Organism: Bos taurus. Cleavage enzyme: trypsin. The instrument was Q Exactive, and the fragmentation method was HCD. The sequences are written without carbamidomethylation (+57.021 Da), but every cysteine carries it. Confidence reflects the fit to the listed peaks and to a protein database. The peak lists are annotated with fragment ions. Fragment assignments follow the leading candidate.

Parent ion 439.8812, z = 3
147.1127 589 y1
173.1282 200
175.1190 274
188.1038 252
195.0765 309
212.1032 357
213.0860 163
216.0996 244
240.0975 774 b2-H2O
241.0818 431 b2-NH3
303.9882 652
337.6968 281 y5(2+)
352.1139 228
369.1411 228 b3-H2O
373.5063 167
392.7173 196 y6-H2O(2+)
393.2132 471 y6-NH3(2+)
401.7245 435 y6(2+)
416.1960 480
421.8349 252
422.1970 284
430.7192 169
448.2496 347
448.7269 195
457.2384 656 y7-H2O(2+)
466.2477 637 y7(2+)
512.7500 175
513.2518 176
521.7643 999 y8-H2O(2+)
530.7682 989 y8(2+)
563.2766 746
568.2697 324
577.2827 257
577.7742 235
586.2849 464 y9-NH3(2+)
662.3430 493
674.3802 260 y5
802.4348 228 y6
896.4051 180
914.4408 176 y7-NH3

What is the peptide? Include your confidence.
EQEEQERLEK
Match confidence: firm, 99%
Other candidates: -

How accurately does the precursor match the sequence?
Theoretical m/z 439.8809; mass error +0.7 ppm.